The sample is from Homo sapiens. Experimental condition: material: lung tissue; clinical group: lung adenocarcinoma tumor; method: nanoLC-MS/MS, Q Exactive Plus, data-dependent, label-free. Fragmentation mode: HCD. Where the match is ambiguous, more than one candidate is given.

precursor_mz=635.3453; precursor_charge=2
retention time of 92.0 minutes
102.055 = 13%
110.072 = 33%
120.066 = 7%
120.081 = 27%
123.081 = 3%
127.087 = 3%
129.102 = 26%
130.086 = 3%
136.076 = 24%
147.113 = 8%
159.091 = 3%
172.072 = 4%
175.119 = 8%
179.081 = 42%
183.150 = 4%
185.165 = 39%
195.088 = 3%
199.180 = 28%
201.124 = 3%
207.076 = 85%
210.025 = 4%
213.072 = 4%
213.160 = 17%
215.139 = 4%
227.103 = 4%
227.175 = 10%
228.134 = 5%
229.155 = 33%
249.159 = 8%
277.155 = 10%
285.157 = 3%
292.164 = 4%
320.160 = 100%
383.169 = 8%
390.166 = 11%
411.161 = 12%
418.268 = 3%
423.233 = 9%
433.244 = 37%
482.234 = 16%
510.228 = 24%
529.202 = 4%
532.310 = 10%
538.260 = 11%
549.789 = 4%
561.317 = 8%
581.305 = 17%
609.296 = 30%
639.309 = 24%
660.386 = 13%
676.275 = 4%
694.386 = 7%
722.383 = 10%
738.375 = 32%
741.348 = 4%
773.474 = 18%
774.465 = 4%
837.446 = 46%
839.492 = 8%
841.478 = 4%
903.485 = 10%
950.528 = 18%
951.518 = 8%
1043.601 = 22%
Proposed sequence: [Carbamyl]-YLIVVTDGHPL 0.99
Mods: carbamylation on the N-terminus; Molecular formula: C59H92N14O17; Calculated mass: 1268.6765 Da; Share of listed intensity explained: 61%; From protein: Collagen alpha-1(VI) chain (COL6A1, P12109); Position in protein: 152-162; Observed mass: 1268.676 Da
Fragment annotation: 229.155 y2 | 423.233 y4 | 538.260 y5 | 639.309 y6 | 738.375 y7 | 837.446 y8 | 950.528 y9 | 207.076 b1 | 320.160 b2 | 433.244 b3 | 532.310 b4 | 179.081 a1 | 292.164 a2 | 185.165 internal IV-CO | 195.088 internal GH | 199.180 internal LI-CO | 201.124 internal VT | 213.160 internal IV | 227.175 internal LI | 411.161 internal TDGH | 110.072 imm(H) | 136.076 imm(Y)